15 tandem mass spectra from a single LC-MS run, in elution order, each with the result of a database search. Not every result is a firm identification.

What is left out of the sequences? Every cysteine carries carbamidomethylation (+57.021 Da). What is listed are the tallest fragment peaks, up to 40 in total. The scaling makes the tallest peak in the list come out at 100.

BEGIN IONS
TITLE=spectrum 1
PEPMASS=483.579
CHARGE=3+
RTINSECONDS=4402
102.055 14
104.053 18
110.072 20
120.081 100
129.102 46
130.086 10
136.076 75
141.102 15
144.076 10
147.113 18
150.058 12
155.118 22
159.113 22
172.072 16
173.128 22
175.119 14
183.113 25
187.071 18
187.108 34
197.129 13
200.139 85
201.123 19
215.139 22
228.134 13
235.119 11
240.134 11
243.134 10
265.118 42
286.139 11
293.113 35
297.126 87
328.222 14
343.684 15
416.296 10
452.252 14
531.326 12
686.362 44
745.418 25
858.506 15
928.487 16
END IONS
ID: NIYEIEPHFGTK selected as M+1
ID confidence: 90%
Not ruled out: none
Formula: C67H98N16O20; Bond coverage: 5 of 11
Fragment annotation:
120.081,imm(F)
200.139,a2
136.076,imm(Y)
129.102,y1-H2O
686.362,y6
110.072,imm(H)
147.113,y1
928.487,y8
343.684,y6²⁺
102.055,imm(E)
452.252,y4
228.134,b2
130.086,y1-NH3

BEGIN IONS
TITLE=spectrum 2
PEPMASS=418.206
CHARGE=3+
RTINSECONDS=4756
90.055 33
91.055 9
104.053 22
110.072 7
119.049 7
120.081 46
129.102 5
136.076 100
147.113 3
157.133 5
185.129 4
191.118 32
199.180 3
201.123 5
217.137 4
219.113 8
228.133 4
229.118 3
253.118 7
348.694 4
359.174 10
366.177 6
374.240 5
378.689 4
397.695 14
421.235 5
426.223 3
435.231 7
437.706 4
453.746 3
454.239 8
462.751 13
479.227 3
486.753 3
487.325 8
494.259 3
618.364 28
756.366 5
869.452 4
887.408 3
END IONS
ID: LDHKFDLMYA
ID confidence: 99%
Not ruled out: none
Formula: C58H85N13O16S; Bond coverage: 6 of 9
Fragment annotation:
136.076,imm(Y)
120.081,imm(F)
90.055,y1
104.053,imm(M)
435.231,b7²⁺
253.118,y2
110.072,imm(H)
366.177,b3
201.123,a2
756.366,b6
869.452,b7
378.689,b6²⁺
229.118,b2
426.223,b7-H2O²⁺

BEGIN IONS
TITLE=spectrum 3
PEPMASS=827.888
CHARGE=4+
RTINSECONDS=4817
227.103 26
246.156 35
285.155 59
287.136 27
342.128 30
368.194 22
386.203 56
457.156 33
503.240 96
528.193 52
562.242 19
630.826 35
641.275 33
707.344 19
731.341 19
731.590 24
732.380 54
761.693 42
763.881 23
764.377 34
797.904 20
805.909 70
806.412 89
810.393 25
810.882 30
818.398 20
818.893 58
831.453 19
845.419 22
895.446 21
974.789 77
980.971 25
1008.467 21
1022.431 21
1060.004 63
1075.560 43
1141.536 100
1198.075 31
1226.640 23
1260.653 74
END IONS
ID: VGQTPEDDAIYGTGDVYHEPNAFVTKPACR selected as M+1
ID confidence: 90%
Not ruled out: none
Formula: C144H215N39O49S; Bond coverage: 12 of 29
Fragment annotation:
1141.536,y20²⁺
503.240,y4
974.789,y26³⁺
1260.653,y11
1060.004,y19²⁺
285.155,b3
386.203,b4
732.380,y6
528.193,int PEDDA
630.826,y11²⁺
764.377,y13²⁺+i
641.275,int PEDDAI
457.156,int PEDD
1198.075,y21²⁺
342.128,int PED
287.136,int GQT
227.103,int PE
980.971,y17²⁺
763.881,y13²⁺
368.194,b4-H2O
845.419,y14²⁺
1008.467,y27³⁺
831.453,y7

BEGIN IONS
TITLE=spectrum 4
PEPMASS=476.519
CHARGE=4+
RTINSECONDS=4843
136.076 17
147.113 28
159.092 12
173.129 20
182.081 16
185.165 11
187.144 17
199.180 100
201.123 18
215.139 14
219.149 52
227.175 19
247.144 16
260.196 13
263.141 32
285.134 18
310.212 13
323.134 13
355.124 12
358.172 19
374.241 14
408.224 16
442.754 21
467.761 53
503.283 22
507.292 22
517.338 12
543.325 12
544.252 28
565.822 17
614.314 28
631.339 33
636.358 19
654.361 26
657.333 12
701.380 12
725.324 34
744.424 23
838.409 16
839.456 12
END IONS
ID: FVFHAVKDTILQENLK selected as M+1
ID confidence: 99%
Not ruled out: none
Formula: C89H140N22O24; Bond coverage: 8 of 15
Fragment annotation:
219.149,a2
631.339,y5
614.314,y5-NH3
147.113,y1
744.424,y6
503.283,y4
636.358,b11²⁺
247.144,b2
374.241,y3
260.196,y2
701.380,b6

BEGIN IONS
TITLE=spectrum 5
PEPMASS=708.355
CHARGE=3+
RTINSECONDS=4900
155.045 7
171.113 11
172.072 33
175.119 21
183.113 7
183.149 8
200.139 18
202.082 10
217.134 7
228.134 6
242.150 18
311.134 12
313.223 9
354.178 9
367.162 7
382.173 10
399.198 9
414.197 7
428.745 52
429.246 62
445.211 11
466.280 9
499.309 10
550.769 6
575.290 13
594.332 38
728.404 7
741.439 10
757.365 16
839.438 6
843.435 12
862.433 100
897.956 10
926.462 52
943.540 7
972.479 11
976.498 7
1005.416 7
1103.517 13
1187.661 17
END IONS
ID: GNVGAPLANLDDEDLEPARR selected as M+1
ID confidence: 90%
Not ruled out: none
Formula: C88H144N28O33; Bond coverage: 9 of 19
Fragment annotation:
862.433,y15²⁺
926.462,y17²⁺
172.072,b2
175.119,y1
200.139,int NL-CO
757.365,y13²⁺
311.134,b4-NH3
741.439,y6
382.173,b5-NH3
897.956,y16²⁺
499.309,y4
399.198,b5
155.045,b2-NH3
414.197,int ANLD
228.134,int NL
550.769,y9²⁺
839.438,y7-NH3

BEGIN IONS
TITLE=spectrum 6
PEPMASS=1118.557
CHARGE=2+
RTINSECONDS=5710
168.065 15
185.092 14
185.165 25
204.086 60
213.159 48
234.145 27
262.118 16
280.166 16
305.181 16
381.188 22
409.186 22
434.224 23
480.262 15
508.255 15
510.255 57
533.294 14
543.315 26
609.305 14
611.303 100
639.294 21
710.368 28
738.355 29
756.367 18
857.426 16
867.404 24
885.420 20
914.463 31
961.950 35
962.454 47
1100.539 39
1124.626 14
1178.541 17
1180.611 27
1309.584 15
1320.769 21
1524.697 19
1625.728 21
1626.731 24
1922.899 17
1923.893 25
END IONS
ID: LVVPSITSQMCQ[Deamidated]EQVVESAK selected as M+2
ID confidence: 35%
Not ruled out: LVVPSITSQMCQEQ[Deamidated]VVESAK selected as M+2 [35%]; anything else [30%]
Fragment annotation (top candidate):
213.159,b2
962.454,y17²⁺+i
961.950,y17²⁺
185.165,a2
1923.893,y17+i
1626.731,y14+i
434.224,y4
1625.728,y14
1524.697,y13
1178.541,y10
1922.899,y17
305.181,y3
1309.584,y11
533.294,y5

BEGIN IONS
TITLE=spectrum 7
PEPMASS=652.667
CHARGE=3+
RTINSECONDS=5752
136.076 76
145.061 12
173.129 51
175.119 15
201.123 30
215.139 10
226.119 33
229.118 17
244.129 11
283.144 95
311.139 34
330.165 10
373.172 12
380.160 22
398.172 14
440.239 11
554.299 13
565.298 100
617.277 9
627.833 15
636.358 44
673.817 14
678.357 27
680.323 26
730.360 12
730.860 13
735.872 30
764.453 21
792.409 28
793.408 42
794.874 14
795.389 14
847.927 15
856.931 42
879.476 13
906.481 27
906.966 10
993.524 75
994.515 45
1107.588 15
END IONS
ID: [Carbamyl]-TVELDTFLDDKPVQHR
ID confidence: 85%
Not ruled out: anything else [15%]
Formula: C85H134N24O29; Bond coverage: 13 of 15
Fragment annotation:
994.515,y8
636.358,y5
856.931,y14²⁺
226.119,b2-H2O
735.872,y12²⁺
792.409,y13²⁺
678.357,y11²⁺
764.453,y6
847.927,y14-H2O²⁺
627.833,y10²⁺
175.119,y1
1107.588,y9
554.299,y9²⁺
879.476,y7
145.061,b1
373.172,b3
244.129,b2
440.239,y3
330.165,int LDT

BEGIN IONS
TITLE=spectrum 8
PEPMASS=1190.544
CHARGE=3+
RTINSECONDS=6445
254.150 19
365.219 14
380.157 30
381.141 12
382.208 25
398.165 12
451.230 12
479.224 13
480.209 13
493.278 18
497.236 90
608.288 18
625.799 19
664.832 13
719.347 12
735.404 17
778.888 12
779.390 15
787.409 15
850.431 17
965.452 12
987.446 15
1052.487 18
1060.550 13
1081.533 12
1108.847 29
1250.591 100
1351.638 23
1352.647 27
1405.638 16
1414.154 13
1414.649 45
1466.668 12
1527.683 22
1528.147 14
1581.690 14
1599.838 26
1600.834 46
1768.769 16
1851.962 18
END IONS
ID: ENPGVQDPQLQHDILDADDDTPTSDDLEQFAK selected as M+3
ID confidence: 85%
Not ruled out: anything else [15%]
Formula: C150H228N40O61; Bond coverage: 13 of 31
Fragment annotation:
1250.591,y11
497.236,b5
1414.649,y25²⁺+i
380.157,b4-H2O
1352.647,y12+i
382.208,int PGVQ
1351.638,y12
254.150,int PGV
625.799,y11²⁺
493.278,y4
1052.487,y9
850.431,y7
735.404,y6
1405.638,y25-NH3²⁺
1581.690,y14
365.219,y3
1414.154,y25²⁺
480.209,b5-NH3
479.224,b5-H2O
381.141,b4-NH3
719.347,int PQLQHD
965.452,y8
1466.668,y13
398.165,b4

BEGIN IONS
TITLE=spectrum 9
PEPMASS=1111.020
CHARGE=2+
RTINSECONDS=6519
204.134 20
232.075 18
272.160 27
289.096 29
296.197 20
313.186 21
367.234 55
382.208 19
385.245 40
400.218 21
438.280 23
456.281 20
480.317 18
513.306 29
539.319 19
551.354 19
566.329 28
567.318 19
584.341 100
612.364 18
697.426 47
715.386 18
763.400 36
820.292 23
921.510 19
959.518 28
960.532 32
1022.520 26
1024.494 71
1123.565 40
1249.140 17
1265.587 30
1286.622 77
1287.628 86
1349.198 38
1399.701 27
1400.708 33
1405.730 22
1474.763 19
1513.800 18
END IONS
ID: CAGCEELIYVGEYSQALEK selected as M+2
ID confidence: 80%
Not ruled out: anything else [20%]
Fragment annotation:
1287.628,y11+i
1286.622,y11
1024.494,y9
1123.565,y10
1400.708,y12+i
289.096,b3
1399.701,y12
820.292,b7
400.218,int SQAL
313.186,int QAL
232.075,b2

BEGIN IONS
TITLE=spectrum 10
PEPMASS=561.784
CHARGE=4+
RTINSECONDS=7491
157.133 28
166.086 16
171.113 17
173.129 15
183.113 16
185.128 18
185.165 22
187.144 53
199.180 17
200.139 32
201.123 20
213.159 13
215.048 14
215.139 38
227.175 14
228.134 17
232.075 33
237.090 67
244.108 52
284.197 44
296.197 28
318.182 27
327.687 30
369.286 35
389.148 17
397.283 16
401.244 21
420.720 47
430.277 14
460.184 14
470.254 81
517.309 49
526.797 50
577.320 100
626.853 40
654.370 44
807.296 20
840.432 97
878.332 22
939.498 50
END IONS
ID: ACIDMTDALVTLVGEHSVVGR selected as M+1
ID confidence: 99%
Not ruled out: none
Formula: C94H159N27O32S2; Bond coverage: 12 of 20
Fragment annotation:
577.320,y11²⁺
840.432,y8
470.254,y9²⁺
187.144,int TL-CO
526.797,y10²⁺
939.498,y9
517.309,y5
420.720,y8²⁺
284.197,int ALV
654.370,y6
626.853,y12²⁺
215.139,int TL
232.075,b2
327.687,y6²⁺
157.133,int AL-CO
878.332,b8
185.165,int LV-CO
201.123,int VT
807.296,b7
185.128,int AL
389.148,int CID
183.113,int VT-H2O
173.129,int VT-CO
460.184,b4
430.277,y4
213.159,int LV

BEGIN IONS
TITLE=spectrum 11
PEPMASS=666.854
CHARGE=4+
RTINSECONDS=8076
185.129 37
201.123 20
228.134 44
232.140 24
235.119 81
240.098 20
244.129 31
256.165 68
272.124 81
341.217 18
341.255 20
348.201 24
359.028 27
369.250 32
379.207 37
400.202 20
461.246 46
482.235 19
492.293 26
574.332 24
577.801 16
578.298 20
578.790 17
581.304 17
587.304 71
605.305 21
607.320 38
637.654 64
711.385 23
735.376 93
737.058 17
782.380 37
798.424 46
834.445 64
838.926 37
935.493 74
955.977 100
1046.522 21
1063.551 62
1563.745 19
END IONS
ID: DGVLAAIIPHIFFDDQISHISQAR selected as M+1
ID confidence: 90%
Not ruled out: none
Formula: C121H187N33O35; Bond coverage: 10 of 23
Fragment annotation:
955.977,y16²⁺
272.124,b3
256.165,int LAA
637.654,y16³⁺
798.424,y7
461.246,y4
838.926,y14²⁺
782.380,y13²⁺
369.250,int LAAI
244.129,a3
348.201,int IPH
574.332,y5
711.385,y6
605.305,y15³⁺
578.298,y10²⁺+i
1563.745,y13
341.217,int GVLA
577.801,y10²⁺

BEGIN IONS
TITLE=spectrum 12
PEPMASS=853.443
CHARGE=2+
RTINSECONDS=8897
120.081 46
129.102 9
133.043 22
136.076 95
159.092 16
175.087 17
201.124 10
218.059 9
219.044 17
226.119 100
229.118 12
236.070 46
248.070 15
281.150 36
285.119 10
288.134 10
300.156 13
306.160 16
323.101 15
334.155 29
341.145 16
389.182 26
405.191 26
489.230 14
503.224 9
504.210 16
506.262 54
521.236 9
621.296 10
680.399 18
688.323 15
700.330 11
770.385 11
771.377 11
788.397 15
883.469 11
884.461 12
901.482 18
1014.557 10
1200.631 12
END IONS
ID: TGTFNPVALLADPQYV
ID confidence: 90%
Not ruled out: none
Formula: C79H120N18O24; Bond coverage: 7 of 15
Fragment annotation:
226.119,int PQ
136.076,imm(Y)
506.262,y4
120.081,imm(F)
281.150,y2
389.182,b4-H2O
901.482,b9
341.145,int DPQ
504.210,b5-NH3
788.397,b8
489.230,y4-NH3
300.156,int LAD
1200.631,b12
884.461,b9-NH3
770.385,b8-H2O
771.377,b8-NH3
700.330,b7-NH3
883.469,b9-H2O
621.296,y5
1014.557,b10
503.224,b5-H2O
521.236,b5

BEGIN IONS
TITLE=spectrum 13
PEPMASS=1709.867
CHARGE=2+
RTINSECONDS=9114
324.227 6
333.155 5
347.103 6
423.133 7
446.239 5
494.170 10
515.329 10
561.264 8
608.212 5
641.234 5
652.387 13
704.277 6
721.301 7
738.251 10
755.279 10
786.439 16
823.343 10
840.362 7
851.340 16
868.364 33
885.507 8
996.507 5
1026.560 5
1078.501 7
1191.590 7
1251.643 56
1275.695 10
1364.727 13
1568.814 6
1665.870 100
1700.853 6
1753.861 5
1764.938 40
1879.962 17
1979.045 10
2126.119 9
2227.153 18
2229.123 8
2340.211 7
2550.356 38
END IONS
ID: FCDAFNIPIITFVDVPGFLPGTSQEHGGIIR selected as M+1
ID confidence: 99%
Not ruled out: none
Formula: C158H237N39O44S; Bond coverage: 16 of 30
Fragment annotation:
1665.870,y16
1251.643,y12
1764.938,y17
2550.356,y24
868.364,b7
2227.153,y21
1879.962,y18
851.340,b7-NH3
652.387,y6
1364.727,y13
1275.695,y24²⁺
755.279,b6
1979.045,y19
494.170,b4
515.329,y5
738.251,b6-NH3
423.133,b3
1191.590,b10
1078.501,b9
1568.814,y15
324.227,int IPI
1700.853,precursor-NH3²⁺
347.103,int CDA
641.234,b5
333.155,int AFN
446.239,int AFNI

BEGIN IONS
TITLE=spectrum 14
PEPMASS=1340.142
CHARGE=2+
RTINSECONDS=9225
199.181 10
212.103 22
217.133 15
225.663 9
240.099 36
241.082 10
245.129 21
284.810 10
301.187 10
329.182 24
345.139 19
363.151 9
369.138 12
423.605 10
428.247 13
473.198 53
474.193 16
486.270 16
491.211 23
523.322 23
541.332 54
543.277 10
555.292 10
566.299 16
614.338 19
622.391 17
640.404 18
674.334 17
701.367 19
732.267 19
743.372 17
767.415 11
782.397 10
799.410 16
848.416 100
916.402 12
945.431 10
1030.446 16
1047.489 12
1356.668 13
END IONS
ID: GTAVVLVCPMDGMEAIANPFIQQES selected as M+2
ID confidence: 90%
Not ruled out: none
Formula: C115H185N29O38S3; Bond coverage: 7 of 24
Fragment annotation:
848.416,y7
541.332,b6
473.198,y4-H2O
329.182,b4
523.322,b6-H2O
491.211,y4
212.103,b3-H2O
245.129,int PF
345.139,y3-H2O
640.404,b7
743.372,int PFIQQE
622.391,b7-H2O
486.270,int PFIQ
217.133,int PF-CO
428.247,b5
301.187,a4
945.431,y8-NH3
363.151,y3

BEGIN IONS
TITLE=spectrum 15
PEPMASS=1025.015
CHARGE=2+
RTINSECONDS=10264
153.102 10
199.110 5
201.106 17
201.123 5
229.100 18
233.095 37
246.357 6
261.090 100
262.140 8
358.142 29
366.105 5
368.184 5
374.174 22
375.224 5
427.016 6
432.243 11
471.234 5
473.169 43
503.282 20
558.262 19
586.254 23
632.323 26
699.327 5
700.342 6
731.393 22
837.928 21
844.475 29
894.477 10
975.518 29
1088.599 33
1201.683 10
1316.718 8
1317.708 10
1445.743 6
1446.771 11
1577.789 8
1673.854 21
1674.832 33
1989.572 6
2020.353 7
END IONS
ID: MELPMEDILMLVEAGIDK selected as M+2
ID confidence: 99%
Not ruled out: none
Formula: C89H151N19O29S3; Bond coverage: 15 of 17
Fragment annotation:
261.090,b2
473.169,int PMED
233.095,a2
1088.599,y10
358.142,int PME
975.518,y9
844.475,y8
632.323,y6
586.254,int PMEDI
374.174,b3
731.393,y7
1673.854,y15
503.282,y5
229.100,int PM
201.106,int PM-CO
432.243,y4
1201.683,y11
262.140,y2
1316.718,y12
1445.743,y13
471.234,b4
375.224,y3

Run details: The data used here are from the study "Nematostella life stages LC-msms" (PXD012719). Sampled organism(s): Nematostella vectensis. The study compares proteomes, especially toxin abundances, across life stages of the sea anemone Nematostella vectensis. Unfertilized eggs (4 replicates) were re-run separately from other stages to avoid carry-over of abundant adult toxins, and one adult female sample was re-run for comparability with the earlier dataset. enzyme=trypsin. Fragmentation by HCD; spectra measured on Q Exactive.